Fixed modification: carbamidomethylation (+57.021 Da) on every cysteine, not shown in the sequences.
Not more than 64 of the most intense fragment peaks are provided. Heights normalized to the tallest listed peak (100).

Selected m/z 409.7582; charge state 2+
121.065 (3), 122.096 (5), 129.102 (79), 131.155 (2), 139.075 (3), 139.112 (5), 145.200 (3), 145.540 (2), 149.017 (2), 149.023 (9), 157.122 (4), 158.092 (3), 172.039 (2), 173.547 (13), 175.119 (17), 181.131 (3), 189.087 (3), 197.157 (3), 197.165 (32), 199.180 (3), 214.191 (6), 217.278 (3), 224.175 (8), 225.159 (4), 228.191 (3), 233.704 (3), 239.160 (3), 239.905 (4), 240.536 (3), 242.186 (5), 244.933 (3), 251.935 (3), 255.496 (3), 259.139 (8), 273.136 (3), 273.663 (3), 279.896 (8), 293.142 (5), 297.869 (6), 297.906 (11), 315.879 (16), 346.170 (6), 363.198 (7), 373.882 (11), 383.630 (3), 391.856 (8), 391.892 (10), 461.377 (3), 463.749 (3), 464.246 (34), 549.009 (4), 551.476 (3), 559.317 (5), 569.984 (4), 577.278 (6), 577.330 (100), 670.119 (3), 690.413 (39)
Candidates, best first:
  KIITSTR, almost certain, 99%
Formula: C35H67N11O11 | Monoisotopic mass: 817.5022 Da | Mass error: -0.4 ppm | Share of listed intensity explained: 44% | Bonds covered: 5 of 6 | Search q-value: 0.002
Peak assignments: y1-17 at 158.092; y1 at 175.119; TS internal at 189.087; a2 at 214.191; b2-18 at 224.175; b2-17 at 225.159; b2 at 242.186; y2-17 at 259.139; y3-17 at 346.170; y3 at 363.198; y4 at 464.246; y5-18 at 559.317; y5 at 577.330; y6 at 690.413

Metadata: Proteolysis was carried out with trypsin. For these measurements the instrument was Orbitrap Fusion.